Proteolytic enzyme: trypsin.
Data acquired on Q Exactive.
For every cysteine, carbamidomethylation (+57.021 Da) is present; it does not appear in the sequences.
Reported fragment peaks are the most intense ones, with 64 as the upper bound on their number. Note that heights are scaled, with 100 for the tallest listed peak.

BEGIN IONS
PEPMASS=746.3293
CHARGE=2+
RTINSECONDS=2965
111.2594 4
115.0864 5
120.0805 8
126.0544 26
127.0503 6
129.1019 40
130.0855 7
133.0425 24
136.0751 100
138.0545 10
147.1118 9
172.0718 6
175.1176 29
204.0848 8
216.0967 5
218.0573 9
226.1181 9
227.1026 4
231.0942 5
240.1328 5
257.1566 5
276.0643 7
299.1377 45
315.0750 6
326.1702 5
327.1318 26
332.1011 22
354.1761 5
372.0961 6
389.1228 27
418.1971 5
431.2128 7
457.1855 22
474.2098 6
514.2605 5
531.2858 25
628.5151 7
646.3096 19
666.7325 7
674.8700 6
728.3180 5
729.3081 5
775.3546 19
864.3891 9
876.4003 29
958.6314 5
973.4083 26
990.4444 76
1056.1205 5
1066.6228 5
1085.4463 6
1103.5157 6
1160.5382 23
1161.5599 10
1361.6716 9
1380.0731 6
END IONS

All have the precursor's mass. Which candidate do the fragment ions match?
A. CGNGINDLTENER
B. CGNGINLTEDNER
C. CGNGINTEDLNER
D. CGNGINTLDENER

Choice C (CGNGINTEDLNER). In terms of matched b and y ions, the counts are 9 for A, 9 for B, 12 for C and 10 for D.

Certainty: confident, 99%
Fragment matches:
mz,ion
175.1176,y(1)
418.1971,y(3)
531.2858,y(4)
646.3096,y(5)
775.3546,y(6)
876.4003,y(7)
990.4444,y(8)
1103.5157,y(9)
1160.5382,y(10)
218.0573,b(2)
332.1011,b(3)
389.1228,b(4)
514.2605,y(4)-NH3
973.4083,y(8)-NH3
315.0750,b(3)-NH3
372.0961,b(4)-NH3
133.0425,a(1)
172.0718,int(GN)
216.0967,int(NT)
231.0942,int(TE)